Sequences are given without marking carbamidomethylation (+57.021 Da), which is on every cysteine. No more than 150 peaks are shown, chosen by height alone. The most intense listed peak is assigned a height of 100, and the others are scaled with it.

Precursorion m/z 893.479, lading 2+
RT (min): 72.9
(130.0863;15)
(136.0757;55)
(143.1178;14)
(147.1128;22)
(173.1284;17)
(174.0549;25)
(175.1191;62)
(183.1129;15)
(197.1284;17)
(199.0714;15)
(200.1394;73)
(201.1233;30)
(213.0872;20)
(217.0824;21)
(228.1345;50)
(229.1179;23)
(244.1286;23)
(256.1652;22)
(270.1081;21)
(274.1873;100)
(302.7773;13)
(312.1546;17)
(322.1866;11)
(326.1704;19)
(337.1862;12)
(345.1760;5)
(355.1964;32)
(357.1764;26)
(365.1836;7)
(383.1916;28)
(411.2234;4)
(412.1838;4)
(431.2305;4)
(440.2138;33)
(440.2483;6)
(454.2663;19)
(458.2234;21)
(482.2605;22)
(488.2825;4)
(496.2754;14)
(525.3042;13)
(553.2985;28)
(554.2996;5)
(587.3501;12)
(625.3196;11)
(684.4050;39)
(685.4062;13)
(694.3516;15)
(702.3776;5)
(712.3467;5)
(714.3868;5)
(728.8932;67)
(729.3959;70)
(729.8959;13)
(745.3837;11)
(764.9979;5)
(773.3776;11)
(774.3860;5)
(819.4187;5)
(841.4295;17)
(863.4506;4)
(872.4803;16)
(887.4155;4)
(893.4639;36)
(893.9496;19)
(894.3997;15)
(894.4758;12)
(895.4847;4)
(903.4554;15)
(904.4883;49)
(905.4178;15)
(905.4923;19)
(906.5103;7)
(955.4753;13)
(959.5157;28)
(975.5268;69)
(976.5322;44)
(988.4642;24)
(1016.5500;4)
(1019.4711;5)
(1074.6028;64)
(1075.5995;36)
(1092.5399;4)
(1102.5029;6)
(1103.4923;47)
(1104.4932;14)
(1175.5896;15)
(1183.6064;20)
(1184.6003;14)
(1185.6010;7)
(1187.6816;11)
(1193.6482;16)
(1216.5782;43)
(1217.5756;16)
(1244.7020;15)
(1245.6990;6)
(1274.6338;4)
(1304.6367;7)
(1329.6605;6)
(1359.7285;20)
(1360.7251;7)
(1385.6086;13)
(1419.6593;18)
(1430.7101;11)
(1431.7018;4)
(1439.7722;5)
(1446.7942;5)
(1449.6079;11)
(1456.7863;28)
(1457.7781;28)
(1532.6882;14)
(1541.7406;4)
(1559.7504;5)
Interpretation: DTLPN[Deamidated]GIVAGYPVVDVR
Certainty: firm, 99%
Modifications: deamidation on N5
Theoretical neutral mass: 1784.9309 Da
Share of listed intensity explained: 48%
Bond coverage: 13 of 16
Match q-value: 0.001
Marked peaks: 274.1873 y2, 729.3959 y14^2+ M+1, 975.5268 y9, 728.8932 y14^2+, 1074.6028 y10, 175.1191 y1, 136.0757 imm(Y), 228.1345 internal VAG, 904.4883 y8, 976.5322 y9 M+1, 684.4050 y6, 1075.5995 y10 M+1, 383.1916 internal LPN[Deamidated]G, 553.2985 internal PN[Deamidated]GIVA, 1456.7863 y14, 1457.7781 y14 M+1, 482.2605 internal PN[Deamidated]GIV, 270.1081 internal PN[Deamidated]G, 217.0824 b2, 1359.7285 y13, 905.4923 y8 M+1, 326.1704 internal LPN[Deamidated], 312.1546 b3-H2O, 199.0714 b2-H2O, 1244.7020 y12, 685.4062 y6 M+1, 729.8959 y14^2+ M+2, 587.3501 y5, 1187.6816 y11, 1360.7251 y13 M+1, 1245.6990 y12 M+1, 554.2996 internal PN[Deamidated]GIVA M+1, 712.3467 b7, 411.2234 internal PVVD, 488.2825 y4

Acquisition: Peptides were produced with trypsin as the protease. The instrument used was Q Exactive.